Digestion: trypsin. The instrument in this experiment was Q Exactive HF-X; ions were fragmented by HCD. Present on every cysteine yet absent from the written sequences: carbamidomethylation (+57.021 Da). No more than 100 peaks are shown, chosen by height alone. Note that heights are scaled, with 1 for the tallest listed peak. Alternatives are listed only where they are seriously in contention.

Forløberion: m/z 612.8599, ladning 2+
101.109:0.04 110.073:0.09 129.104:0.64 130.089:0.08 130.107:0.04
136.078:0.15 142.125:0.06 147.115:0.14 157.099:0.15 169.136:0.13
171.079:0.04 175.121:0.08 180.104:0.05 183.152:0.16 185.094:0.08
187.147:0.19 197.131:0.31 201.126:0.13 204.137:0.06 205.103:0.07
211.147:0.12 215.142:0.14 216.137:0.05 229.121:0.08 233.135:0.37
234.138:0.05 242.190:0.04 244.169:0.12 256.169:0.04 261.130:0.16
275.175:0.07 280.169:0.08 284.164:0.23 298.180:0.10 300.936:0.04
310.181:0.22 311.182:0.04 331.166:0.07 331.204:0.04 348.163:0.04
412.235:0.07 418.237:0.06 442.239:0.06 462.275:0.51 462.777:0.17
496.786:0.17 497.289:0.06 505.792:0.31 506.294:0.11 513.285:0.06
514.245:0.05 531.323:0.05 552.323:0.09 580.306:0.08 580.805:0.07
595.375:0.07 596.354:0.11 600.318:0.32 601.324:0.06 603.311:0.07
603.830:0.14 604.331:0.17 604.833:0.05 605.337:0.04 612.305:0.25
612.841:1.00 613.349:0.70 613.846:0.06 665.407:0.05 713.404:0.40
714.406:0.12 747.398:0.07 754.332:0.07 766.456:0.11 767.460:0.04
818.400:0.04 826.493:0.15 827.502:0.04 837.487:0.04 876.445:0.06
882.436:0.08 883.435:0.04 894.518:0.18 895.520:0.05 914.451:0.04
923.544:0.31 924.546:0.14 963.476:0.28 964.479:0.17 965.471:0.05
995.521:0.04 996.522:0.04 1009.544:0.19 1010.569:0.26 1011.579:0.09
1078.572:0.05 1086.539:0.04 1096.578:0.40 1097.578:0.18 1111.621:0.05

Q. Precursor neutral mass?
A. Evaluating 2 × (m/z − 1.00728) gives 1223.705 Da.

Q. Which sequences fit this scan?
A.
#1 LTSPIISTHAGK [99%]

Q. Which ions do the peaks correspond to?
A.
mz,ion
101.109,imm. K
110.073,imm. H
129.104,y_1-H2O
130.089,y_1-NH3
130.107,y_1-H2O isotope
147.115,y_1
187.147,a_2
197.131,b_2-H2O
204.137,y_2
215.142,b_2
275.175,y_3
280.169,int. SPI-H2O
284.164,b_3-H2O
298.180,int. SPI
412.235,y_4
462.275,y_9²⁺
462.777,y_9²⁺ isotope
496.786,y_10-H2O²⁺
497.289,y_10-H2O²⁺ isotope
505.792,y_10²⁺
506.294,y_10²⁺ isotope
513.285,y_5
600.318,y_6
601.324,y_6 isotope
713.404,y_7
714.406,y_7 isotope
826.493,y_8
827.502,y_8 isotope
923.544,y_9
924.546,y_9 isotope
1010.569,y_10
1011.579,y_10 isotope
1111.621,y_11
Likely interfering peptide: M(ox)LSESEISSPK (2+), giving y_2 244.169, b_2 261.130, y_3 331.204, b_3 348.163, y_4 418.237, y_5 531.323, y_7 747.398, y_8 876.445, y_9 963.476